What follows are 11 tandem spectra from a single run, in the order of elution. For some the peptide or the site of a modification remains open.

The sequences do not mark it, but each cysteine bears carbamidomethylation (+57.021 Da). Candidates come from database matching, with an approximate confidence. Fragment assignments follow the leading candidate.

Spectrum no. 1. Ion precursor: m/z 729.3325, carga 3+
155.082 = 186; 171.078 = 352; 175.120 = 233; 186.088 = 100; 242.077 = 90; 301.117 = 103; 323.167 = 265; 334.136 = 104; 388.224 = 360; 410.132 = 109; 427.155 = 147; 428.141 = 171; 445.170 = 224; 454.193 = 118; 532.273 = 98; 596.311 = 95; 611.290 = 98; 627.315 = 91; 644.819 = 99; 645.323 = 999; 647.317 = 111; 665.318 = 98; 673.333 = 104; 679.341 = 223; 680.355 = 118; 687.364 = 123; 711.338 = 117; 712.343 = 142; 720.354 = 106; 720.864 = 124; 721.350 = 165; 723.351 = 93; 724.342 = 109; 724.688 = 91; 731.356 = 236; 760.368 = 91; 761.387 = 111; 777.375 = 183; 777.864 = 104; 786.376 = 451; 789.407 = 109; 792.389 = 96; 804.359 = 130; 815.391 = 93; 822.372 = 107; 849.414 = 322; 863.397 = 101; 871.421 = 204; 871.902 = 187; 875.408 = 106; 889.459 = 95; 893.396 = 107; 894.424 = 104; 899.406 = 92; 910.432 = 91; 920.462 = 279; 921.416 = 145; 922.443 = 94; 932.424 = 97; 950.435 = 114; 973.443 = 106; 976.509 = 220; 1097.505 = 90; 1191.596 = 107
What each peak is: 388.22 -> y4, 532.27 -> y6 +GS, 645.32 -> y7 +P(+15.99), 323.17 -> y7²⁺, 792.39 -> y8 +F, 849.41 -> y9 +G, 920.46 -> y10 +A, 1191.60 -> y13 +P(+15.99)GT, 644.82 -> y14²⁺ +P, 673.33 -> y15²⁺ +G, 786.38 -> y17²⁺ +P(+15.99)P(+15.99), 871.42 -> y19²⁺ +P(+15.99)G, 445.17 -> b5, 627.32 -> y7-H2O, 721.35 -> y16-NH3²⁺, 777.38 -> y17-H2O²⁺, 777.86 -> y17-NH3²⁺, 242.08 -> b3-H2O, 427.16 -> b5-H2O, 428.14 -> b5-NH3, 155.08 -> internal-GP, 171.08 -> internal-P(+15.99)G, 186.09 -> internal-GQ, 301.12 -> internal-DGQ
Candidate: GSDGQP(+15.99)GP(+15.99)P(+15.99)GPP(+15.99)GTAGFP(+15.99)GSP(+15.99)GAK
ID confidence: 35%
Neutral mass: 2184.976 Da

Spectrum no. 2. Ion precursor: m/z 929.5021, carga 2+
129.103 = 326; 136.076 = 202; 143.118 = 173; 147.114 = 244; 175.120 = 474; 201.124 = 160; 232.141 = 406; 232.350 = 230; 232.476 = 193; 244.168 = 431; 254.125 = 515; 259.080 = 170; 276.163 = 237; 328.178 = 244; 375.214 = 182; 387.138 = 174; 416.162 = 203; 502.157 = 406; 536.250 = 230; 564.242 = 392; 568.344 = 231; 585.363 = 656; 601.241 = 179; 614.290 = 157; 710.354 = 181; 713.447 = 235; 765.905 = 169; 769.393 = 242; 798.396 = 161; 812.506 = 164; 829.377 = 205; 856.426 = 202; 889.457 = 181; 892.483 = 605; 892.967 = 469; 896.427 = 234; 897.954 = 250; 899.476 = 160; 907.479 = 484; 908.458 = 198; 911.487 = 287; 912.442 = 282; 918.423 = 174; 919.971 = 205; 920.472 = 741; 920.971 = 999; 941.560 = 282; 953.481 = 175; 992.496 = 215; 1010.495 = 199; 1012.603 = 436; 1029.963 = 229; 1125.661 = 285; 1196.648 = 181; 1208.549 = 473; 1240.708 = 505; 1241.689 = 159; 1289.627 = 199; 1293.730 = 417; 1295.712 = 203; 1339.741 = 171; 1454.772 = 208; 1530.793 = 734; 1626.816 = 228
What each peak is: no assignments
Candidate: unidentified
Neutral mass: 1856.990 Da

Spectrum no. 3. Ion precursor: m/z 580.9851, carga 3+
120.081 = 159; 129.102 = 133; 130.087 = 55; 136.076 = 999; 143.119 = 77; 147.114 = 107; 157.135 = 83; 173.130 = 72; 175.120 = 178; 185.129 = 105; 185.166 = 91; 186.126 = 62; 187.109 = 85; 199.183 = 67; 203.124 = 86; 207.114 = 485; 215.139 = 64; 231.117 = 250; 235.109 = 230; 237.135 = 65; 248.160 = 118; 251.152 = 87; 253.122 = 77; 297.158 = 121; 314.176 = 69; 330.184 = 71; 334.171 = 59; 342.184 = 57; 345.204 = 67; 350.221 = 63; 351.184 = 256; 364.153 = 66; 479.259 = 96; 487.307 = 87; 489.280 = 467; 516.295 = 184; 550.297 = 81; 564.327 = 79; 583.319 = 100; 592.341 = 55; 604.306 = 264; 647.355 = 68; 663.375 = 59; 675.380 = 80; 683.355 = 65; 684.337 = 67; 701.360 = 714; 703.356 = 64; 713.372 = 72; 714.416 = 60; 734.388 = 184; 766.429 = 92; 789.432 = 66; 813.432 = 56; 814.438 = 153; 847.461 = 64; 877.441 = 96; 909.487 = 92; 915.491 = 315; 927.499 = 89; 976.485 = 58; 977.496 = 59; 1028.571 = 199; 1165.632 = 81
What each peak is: 175.12 -> y1 +R, 489.28 -> y4 +GTK(+27.99), 604.31 -> y5 +D, 701.36 -> y6 +P, 351.18 -> y6²⁺, 814.44 -> y7 +L, 915.49 -> y8 +T, 1028.57 -> y9 +L, 1165.63 -> y10 +H, 583.32 -> y10²⁺, 789.43 -> y14²⁺, 235.11 -> b2 +YA, 364.15 -> b3 +E, 713.37 -> b6 +IVH, 927.50 -> b8 +LT, 683.36 -> y6-H2O, 684.34 -> y6-NH3, 909.49 -> b8-H2O, 207.11 -> a2, 215.14 -> internal-LT, 237.14 -> internal-VH, 251.15 -> internal-HL, 350.22 -> internal-IVH, 136.08 -> Y immonium
Candidate: YAEIVHLTLPDGTK(+27.99)R
ID confidence: 90%
Neutral mass: 1739.933 Da
Order taken from the database: I4-V5, G12-K14

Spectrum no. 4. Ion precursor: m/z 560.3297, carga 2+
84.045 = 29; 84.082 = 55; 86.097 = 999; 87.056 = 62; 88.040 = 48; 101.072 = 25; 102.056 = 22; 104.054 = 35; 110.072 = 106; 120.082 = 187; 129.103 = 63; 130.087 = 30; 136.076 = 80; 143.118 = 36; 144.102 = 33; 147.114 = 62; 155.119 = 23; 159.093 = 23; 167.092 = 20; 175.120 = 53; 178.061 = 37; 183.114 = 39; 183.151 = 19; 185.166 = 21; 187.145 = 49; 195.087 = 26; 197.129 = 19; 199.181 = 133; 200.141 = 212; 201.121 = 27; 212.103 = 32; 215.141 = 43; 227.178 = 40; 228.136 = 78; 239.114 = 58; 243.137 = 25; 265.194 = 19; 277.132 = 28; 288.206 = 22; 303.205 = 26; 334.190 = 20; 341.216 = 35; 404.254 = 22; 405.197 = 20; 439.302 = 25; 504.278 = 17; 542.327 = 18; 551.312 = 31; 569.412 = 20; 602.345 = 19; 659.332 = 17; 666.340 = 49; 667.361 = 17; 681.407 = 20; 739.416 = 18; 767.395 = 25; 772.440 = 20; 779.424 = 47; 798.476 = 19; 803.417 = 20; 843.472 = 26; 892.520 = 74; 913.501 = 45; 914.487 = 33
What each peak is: 147.11 -> y1 +K, 303.21 -> y2 +K(+27.99), 404.25 -> y3 +T, 551.31 -> y4 +F, 666.34 -> y5 +D, 779.42 -> y6 +I, 892.52 -> y7 +L, 228.14 -> b2 +NI, 341.22 -> b3 +L, 129.10 -> y1-H2O, 130.09 -> y1-NH3, 87.06 -> a1, 200.14 -> a2, 199.18 -> internal-IL-CO, 227.18 -> internal-IL, 84.08 -> K-NH3 immonium, 86.10 -> L/I immonium, 88.04 -> D immonium, 120.08 -> F immonium
Candidate: NILIDFTK(+27.99)K
ID confidence: 90%
Neutral mass: 1118.645 Da
Order taken from the database: N1-I2

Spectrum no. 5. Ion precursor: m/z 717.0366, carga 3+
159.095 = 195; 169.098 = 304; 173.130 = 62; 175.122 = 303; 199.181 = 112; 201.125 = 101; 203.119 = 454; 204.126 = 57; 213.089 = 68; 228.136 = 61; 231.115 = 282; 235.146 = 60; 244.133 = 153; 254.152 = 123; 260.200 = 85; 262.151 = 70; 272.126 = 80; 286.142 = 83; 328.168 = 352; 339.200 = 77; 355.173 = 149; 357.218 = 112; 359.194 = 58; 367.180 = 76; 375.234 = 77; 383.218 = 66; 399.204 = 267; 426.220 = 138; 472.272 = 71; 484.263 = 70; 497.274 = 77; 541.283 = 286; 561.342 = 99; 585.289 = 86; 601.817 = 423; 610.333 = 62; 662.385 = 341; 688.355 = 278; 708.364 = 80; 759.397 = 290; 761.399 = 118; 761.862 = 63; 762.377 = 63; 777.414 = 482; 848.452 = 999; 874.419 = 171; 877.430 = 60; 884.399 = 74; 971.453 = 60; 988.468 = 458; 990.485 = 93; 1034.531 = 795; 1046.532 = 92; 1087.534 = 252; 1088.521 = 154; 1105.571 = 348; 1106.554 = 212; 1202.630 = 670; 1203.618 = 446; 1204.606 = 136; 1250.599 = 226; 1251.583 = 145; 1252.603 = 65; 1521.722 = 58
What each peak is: 175.12 -> y1 +R, 383.22 -> y3 +AH, 484.26 -> y4 +T, 541.28 -> y5 +G, 688.36 -> y6 +F, 759.40 -> y7 +A, 874.42 -> y8 +D, 988.47 -> y9 +N, 1087.53 -> y10 +V, 1250.60 -> y11 +Y, 1521.72 -> y14 +GDV, 359.19 -> b4, 971.45 -> y9-NH3, 254.15 -> b3-H2O, 497.27 -> b5-H2O, 272.13 -> internal-GDV, 286.14 -> internal-LGD, 357.22 -> internal-LSK(+27.99)
Candidate: ASLSK(+27.99)LGDVYVNDAFGTAHR
ID confidence: 90%
Neutral mass: 2148.088 Da
Order taken from the database: A1-S4, K5-L6, G7-V9, A18-H19

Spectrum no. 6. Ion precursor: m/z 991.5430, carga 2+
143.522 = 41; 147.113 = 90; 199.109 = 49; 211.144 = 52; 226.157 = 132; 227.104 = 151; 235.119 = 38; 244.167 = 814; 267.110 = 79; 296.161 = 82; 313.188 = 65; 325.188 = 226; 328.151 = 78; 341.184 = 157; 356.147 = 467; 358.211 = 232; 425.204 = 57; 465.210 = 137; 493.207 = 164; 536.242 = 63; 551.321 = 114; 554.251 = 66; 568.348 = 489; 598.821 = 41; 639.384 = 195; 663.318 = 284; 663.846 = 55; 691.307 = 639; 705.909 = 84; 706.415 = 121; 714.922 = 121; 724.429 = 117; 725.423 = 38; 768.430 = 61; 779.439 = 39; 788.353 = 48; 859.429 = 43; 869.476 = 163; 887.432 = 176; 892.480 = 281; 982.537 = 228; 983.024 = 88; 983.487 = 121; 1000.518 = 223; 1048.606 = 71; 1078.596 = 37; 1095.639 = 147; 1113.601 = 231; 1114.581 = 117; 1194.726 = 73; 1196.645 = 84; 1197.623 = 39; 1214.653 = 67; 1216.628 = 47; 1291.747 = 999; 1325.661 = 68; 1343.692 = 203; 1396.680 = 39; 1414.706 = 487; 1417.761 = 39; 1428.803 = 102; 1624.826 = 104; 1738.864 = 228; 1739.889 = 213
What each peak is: 147.11 -> y1 +K, 244.17 -> y2 +P, 358.21 -> y3 +N, 568.35 -> y5 +PL, 639.38 -> y6 +A, 768.43 -> y7 +E, 869.48 -> y8 +T, 1095.64 -> y10 +LL, 1194.73 -> y11 +V, 1291.75 -> y12 +P, 1428.80 -> y13 +H, 714.92 -> y13²⁺, 779.44 -> y14²⁺ +E, 892.48 -> y16²⁺ +PE, 199.11 -> b2 +(+27.99)-VA, 296.16 -> b3 +P, 425.20 -> b4 +E, 554.25 -> b5 +E, 691.31 -> b6 +H, 788.35 -> b7 +P, 887.43 -> b8 +V, 1000.52 -> b9 +L, 1113.60 -> b10 +L, 1214.65 -> b11 +T, 1343.69 -> b12 +E, 1414.71 -> b13 +A, 226.16 -> y2-H2O, 341.18 -> y3-NH3, 551.32 -> y5-NH3, 705.91 -> y13-H2O²⁺, 536.24 -> b5-H2O, 1196.65 -> b11-H2O, 598.82 -> b11-H2O²⁺, 1325.66 -> b12-H2O, 859.43 -> a8, 982.54 -> precursor-H2O²⁺, 983.02 -> precursor-NH3²⁺, 211.14 -> internal-PL, 227.10 -> internal-PE, 235.12 -> internal-HP, 267.11 -> internal-EH, 325.19 -> internal-PLN, 356.15 -> internal-PEE, 493.21 -> internal-PEEH, 706.42 -> y13-H2O²⁺ 13C
Candidate: (+27.99)-VAPEEHPVLLTEAPLNPK
ID confidence: 85%
Neutral mass: 1981.071 Da
Order taken from the database: V1-A2, P14-L15

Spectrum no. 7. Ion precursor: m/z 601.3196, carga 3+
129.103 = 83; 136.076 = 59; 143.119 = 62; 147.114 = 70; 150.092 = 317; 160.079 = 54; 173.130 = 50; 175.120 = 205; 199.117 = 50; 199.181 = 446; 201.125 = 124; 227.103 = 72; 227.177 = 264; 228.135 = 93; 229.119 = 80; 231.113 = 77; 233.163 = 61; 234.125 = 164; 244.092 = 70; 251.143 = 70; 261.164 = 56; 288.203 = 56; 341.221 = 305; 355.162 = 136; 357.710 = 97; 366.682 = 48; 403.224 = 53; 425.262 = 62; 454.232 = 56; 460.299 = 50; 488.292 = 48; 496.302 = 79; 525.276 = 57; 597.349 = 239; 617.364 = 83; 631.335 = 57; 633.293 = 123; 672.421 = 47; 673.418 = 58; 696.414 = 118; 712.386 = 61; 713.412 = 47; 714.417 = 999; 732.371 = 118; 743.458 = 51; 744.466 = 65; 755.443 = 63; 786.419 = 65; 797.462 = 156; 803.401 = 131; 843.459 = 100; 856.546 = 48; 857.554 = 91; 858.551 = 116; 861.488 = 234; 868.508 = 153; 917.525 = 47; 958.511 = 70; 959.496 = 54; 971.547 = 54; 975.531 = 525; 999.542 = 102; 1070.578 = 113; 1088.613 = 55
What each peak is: 175.12 -> y1 +R, 425.26 -> y3 +LH, 496.30 -> y4 +A, 597.35 -> y5 +T, 696.41 -> y6 +V, 797.46 -> y7 +T, 868.51 -> y8 +A, 999.54 -> y9 +M, 1070.58 -> y10 +A, 633.29 -> b5, 732.37 -> b6 +V, 803.40 -> b7 +A, 712.39 -> y13-NH3²⁺, 136.08 -> Y immonium
Candidate: YTPE(+14.02)QVAMATVTALHR
ID confidence: 80%
Neutral mass: 1800.937 Da

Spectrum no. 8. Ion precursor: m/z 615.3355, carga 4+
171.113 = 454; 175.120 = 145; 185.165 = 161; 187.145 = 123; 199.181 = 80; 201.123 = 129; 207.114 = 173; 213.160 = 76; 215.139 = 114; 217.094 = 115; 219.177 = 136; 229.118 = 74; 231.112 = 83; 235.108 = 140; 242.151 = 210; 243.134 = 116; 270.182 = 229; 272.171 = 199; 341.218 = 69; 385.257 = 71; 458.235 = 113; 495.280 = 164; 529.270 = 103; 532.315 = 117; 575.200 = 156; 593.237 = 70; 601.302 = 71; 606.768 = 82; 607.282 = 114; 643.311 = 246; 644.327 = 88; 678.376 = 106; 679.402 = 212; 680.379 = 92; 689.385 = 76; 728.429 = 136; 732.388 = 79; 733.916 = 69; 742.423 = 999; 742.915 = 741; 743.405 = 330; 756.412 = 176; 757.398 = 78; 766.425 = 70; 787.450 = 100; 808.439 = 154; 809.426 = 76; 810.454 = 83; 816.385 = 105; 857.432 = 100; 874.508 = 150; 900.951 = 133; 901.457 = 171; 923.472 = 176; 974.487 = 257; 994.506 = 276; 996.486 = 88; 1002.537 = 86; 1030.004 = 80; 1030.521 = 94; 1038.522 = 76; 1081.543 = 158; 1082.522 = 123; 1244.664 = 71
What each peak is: 458.24 -> y4, 529.27 -> y5 +A, 643.31 -> y6 +N, 756.41 -> y7 +L, 1244.66 -> y11, 742.42 -> y13²⁺ +PK(+14.02), 495.28 -> y13³⁺, 857.43 -> y15²⁺ +DD, 900.95 -> y16²⁺ +S, 974.49 -> y17²⁺ +F, 1038.52 -> y18²⁺ +Q, 171.11 -> b2 +VA, 270.18 -> b3 +V, 733.92 -> y13-NH3²⁺, 1030.00 -> y18-NH3²⁺, 341.22 -> internal-VIQ, 728.43 -> internal-PK(+14.02)VEFL, 901.46 -> y16²⁺ 13C
Candidate: VAVIQFSDDPK(+14.02)VEFLLNAHSSK
ID confidence: 80%
Neutral mass: 2457.313 Da

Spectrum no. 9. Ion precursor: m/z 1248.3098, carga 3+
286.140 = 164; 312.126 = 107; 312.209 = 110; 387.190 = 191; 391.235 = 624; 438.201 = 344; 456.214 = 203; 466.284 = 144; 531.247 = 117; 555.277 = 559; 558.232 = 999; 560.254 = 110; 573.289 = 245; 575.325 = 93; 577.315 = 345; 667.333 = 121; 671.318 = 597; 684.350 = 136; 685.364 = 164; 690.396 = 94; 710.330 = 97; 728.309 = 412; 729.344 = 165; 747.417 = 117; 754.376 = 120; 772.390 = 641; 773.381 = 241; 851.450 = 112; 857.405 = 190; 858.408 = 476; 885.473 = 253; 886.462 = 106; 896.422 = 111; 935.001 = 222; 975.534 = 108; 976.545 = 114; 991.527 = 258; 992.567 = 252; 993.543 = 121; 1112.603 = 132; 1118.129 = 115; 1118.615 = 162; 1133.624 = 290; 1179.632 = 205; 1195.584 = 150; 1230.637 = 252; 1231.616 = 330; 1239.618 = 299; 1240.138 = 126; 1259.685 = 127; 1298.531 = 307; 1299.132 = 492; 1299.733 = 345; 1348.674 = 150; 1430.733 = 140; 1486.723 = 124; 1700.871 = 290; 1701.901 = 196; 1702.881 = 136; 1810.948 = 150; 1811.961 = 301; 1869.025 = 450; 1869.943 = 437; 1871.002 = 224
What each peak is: 975.53 -> y9, 1112.60 -> y10 +H, 1700.87 -> y16, 886.46 -> y17²⁺ +A, 935.00 -> y18²⁺ +P, 286.14 -> b3 +(+27.99)-GSI, 387.19 -> b4 +T, 573.29 -> b6 +SV, 772.39 -> b8 +QA, 885.47 -> b9 +I, 1430.73 -> b14, 456.21 -> b5-H2O, 555.28 -> b6-H2O, 754.38 -> b8-H2O, 976.55 -> y9 13C
Candidate: (+27.99)-GSITSVQAIYVPADDLTDPAPATTFAHLDATTVLSR
ID confidence: 40%
Neutral mass: 3741.908 Da

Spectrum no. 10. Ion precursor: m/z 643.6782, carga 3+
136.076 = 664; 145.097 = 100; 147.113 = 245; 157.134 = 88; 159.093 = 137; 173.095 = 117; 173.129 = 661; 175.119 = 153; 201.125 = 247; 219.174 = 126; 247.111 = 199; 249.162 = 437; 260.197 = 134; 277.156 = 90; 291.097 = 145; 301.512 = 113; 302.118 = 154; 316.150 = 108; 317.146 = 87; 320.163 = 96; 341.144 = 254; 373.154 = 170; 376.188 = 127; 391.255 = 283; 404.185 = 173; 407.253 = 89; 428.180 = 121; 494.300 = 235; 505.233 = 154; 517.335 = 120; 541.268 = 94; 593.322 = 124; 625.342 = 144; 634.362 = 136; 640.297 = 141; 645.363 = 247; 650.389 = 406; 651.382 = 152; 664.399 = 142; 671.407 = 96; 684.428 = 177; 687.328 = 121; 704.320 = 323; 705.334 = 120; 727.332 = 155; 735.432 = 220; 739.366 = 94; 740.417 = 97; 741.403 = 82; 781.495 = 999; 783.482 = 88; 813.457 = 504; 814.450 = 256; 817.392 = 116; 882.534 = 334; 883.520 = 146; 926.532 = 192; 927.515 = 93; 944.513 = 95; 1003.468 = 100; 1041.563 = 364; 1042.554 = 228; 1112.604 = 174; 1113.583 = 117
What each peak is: 147.11 -> y1 +K, 260.20 -> y2 +I, 494.30 -> y4 +SF, 650.39 -> y5 +K(+27.99), 813.46 -> y6 +Y, 926.53 -> y7 +L, 1041.56 -> y8 +D, 1112.60 -> y9 +A, 277.16 -> b2 +YI, 704.32 -> b6, 1003.47 -> b9 +LAD, 249.16 -> a2, 341.14 -> internal-PDQ, 428.18 -> internal-SPDQ, 640.30 -> internal-PDQLAD, 136.08 -> Y immonium
Candidate: YISPDQLADLYK(+27.99)SFIK
ID confidence: 90%
Neutral mass: 1928.013 Da
Order taken from the database: Y1-I2, S3-Q6, S13-F14

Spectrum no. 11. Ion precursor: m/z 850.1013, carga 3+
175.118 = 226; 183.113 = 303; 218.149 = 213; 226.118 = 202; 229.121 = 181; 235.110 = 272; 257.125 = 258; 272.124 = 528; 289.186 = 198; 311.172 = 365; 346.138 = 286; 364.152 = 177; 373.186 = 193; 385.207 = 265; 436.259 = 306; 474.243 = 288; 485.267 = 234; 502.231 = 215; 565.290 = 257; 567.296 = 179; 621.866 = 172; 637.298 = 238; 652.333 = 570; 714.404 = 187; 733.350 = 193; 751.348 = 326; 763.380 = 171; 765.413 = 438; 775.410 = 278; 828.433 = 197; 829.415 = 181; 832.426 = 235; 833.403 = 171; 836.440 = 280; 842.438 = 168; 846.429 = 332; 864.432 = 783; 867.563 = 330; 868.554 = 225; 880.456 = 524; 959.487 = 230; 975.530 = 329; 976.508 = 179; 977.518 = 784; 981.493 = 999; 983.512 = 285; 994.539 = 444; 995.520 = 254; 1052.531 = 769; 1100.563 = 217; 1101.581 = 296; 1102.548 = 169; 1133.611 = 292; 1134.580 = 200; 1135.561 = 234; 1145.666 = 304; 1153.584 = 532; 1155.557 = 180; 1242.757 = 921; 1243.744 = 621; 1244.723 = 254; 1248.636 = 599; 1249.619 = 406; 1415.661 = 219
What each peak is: 218.15 -> y2 +AK, 289.19 -> y3 +A, 436.26 -> y4 +F, 565.29 -> y5 +E, 652.33 -> y6 +S, 765.41 -> y7 +L, 880.46 -> y8 +D, 981.49 -> y9 +T, 1052.53 -> y10 +A, 1153.58 -> y11 +T, 1415.66 -> y13 +DF, 474.24 -> b5, 637.30 -> b6 +Y, 751.35 -> b8 +GG, 864.43 -> b9 +L, 977.52 -> b10 +L, 1133.61 -> b11 +K(+27.99), 567.30 -> b11²⁺, 1248.64 -> b12 +D, 1135.56 -> y11-H2O, 846.43 -> b9-H2O, 959.49 -> b10-H2O, 229.12 -> internal-DL, 235.11 -> internal-AY, 272.12 -> internal-K(+27.99)D, 364.15 -> internal-DFT, 373.19 -> internal-PFGA, 385.21 -> internal-LK(+27.99)D
Candidate: TPFGAYGGLLK(+27.99)DFTATDLSEFAAK
ID confidence: 90%
Neutral mass: 2547.282 Da
Order taken from the database: T1-A5, A23-K24

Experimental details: Species sampled: Homo sapiens. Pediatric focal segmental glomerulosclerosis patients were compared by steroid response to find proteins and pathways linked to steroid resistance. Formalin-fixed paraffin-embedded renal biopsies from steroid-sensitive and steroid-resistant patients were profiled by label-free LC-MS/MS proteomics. Recorded for this sample: material: kidney biopsy, formalin-fixed paraffin-embedded; clinical group: focal segmental glomerulosclerosis (children). Proteolysis: trypsin. For these measurements the instrument was Q Exactive HF and fragmentation was done by HCD.